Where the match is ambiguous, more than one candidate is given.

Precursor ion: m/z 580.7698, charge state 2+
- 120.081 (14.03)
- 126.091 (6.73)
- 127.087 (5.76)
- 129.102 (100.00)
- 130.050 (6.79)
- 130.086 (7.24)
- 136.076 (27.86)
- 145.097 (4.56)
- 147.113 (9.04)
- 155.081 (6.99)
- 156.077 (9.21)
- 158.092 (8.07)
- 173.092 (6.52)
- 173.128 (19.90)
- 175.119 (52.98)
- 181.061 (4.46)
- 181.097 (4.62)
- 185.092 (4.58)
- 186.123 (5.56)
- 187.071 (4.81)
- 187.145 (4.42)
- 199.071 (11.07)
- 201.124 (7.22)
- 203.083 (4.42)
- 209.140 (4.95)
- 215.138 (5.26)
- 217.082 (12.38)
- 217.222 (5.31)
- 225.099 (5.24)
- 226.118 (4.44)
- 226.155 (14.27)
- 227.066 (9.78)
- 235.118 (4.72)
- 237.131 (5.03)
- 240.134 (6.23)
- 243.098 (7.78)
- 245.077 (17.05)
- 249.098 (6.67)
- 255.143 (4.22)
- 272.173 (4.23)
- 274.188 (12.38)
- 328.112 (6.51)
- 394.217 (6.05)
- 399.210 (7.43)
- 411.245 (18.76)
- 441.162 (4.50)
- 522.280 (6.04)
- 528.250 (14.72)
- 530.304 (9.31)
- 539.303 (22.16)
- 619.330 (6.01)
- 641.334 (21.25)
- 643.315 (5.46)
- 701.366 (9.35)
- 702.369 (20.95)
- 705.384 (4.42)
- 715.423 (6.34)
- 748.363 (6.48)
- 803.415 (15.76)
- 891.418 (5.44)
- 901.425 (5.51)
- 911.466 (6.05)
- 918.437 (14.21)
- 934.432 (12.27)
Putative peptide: (+42.01)-AEDTYQHVR, 99%
Precursor mass error: -0.6 ppm
Explained intensity: 32%
Order taken from the database: A1-E2
Peak labels:
* 175.119 = y1
* 136.076 = imm. Y
* 539.303 = y4
* 702.369 = y5
* 411.245 = y3
* 803.415 = y6
* 918.437 = y7
* 274.188 = y2
* 158.092 = y1-NH3
* 243.098 = b2
* 394.217 = y3-NH3
* 522.280 = y4-NH3
* 901.425 = y7-NH3
* 441.162 = b4-H2O

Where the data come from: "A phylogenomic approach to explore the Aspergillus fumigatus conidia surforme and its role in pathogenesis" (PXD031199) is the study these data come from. The enzyme used for digestion was trypsin. Spectra were acquired on Q Exactive HF.